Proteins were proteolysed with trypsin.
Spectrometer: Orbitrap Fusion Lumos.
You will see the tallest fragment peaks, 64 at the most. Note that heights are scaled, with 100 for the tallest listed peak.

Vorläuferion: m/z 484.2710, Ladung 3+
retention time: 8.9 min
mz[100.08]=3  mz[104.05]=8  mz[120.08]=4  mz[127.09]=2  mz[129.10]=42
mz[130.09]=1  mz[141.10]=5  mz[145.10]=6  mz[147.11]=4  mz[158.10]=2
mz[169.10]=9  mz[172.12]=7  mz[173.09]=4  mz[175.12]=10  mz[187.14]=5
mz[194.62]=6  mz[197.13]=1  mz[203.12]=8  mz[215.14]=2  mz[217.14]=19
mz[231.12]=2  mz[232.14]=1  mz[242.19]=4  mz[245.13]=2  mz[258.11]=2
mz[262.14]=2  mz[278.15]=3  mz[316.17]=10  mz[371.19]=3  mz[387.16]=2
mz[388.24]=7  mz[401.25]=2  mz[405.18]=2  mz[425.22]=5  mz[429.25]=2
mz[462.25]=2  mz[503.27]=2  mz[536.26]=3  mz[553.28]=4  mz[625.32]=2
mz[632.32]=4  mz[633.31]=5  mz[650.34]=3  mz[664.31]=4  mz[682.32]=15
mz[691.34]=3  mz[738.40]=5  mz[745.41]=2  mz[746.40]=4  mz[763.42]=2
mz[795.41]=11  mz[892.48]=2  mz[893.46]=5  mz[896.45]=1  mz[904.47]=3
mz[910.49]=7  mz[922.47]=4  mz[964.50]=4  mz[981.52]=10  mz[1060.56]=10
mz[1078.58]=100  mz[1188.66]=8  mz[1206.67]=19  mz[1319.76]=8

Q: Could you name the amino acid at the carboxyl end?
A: Arginine (R).

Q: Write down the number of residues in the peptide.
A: Number of residues: 12.

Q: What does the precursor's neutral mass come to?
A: Computed: 1449.791 Da. Method: (m/z − 1.00728) × 3.

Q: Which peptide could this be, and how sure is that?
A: MLKPAFIFDGRR - high

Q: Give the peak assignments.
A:
ion	m/z
y9	1078.58
y10	1206.67
a2	217.14
PAF internal	316.17
y9-H2O	1060.56
y8	981.52
y1	175.12
PA internal	169.10
y11	1319.76
y10-H2O	1188.66
Imm-M	104.05
y3	388.24
y7	910.49
y3^2	194.62
y5-NH3	633.31
y7-NH3	893.46
PA-CO internal	141.10
y8-NH3	964.50
y5-H2O	632.32
Imm-F	120.08
LK internal	242.19
y6-NH3	746.40
PAFIFD internal	691.34
y5	650.34
PAFI internal	429.25
y6	763.42
y6-H2O	745.41
y7-H2O	892.48
y4	503.27
b2	245.13

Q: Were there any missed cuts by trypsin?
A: The chain stayed uncut after R11, which makes 1.

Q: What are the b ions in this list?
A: b2.

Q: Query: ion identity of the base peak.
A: m/z 1078.58 is y9: the last 9 residues (PAFIFDGRR), charge 1+.

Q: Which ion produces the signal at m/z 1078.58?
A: m/z: 1078.58 | Ion: y9 | Description: the last 9 residues (PAFIFDGRR), charge 1+